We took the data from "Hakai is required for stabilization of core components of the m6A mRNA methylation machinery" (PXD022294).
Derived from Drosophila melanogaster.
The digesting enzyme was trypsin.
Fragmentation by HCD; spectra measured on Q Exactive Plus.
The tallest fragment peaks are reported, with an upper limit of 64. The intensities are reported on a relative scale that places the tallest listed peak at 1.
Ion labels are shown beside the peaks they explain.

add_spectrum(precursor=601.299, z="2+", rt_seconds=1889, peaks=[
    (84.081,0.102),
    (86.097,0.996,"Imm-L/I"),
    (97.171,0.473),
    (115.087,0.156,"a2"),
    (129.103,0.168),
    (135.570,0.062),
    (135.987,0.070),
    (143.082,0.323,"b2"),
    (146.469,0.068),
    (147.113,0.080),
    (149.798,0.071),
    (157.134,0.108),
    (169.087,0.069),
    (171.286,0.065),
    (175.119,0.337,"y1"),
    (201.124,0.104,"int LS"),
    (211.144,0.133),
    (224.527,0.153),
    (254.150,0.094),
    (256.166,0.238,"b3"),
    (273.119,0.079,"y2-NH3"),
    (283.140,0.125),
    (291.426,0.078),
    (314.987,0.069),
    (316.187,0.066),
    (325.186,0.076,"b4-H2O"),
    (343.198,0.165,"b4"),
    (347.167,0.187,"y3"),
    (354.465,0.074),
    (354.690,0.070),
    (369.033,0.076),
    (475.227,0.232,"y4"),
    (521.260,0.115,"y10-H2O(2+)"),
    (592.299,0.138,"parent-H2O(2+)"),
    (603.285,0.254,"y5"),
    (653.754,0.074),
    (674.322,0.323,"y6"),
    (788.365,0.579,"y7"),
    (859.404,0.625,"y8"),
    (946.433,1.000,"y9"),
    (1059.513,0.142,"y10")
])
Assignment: AALSANAQQGDR
Reliability: very strong, 99%
Modified residues: none
Molecular formula: C47H80N18O19
Calculated mass: 1200.5847 Da
Explained intensity: 72%
Cleavages seen: 9 of 11
Protein's organism: Drosophila melanogaster
Neutral mass: 1200.583 Da